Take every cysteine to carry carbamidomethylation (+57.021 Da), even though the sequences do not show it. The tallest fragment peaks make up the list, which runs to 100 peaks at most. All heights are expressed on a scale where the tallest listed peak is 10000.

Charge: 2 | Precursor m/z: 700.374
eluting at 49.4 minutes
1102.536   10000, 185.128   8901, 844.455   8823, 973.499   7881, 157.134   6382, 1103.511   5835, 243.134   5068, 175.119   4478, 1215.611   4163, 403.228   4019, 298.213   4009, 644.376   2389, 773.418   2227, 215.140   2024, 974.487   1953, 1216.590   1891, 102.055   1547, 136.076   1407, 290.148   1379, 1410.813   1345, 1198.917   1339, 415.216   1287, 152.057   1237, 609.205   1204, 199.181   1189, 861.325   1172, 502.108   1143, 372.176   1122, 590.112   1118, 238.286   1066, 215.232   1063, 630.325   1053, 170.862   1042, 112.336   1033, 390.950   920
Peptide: ALLEEAEQLLDR
Reliability: 0.99
Modifications: none | Matched intensity: 72% | Backbone bonds with an ion: 9 of 11 | From protein: T-complex protein 1 subunit epsilon (CCT5, P48643) | Measured neutral mass: 1398.733 Da | Residues the ladder does not order: A1-L2, Q8-L9
Peak labels:
102.055  Imm-E
157.134  a2
175.119  y1
185.128  b2
215.140  int. LE-CO
243.134  int. LE
290.148  y2
298.213  b3
372.176  int. LEE
403.228  y3
644.376  y5
773.418  y6
844.455  y7
973.499  y8
1102.536  y9
1215.611  y10

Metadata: Sample: Homo sapiens. Experimental condition: run type: fraction series; strain: Hep3B; material: cells; health: hepatocellular carcinoma; method: Q Exactive, data-dependent LC-MS/MS; fraction: fraction 1. Peptide fragmentation: HCD.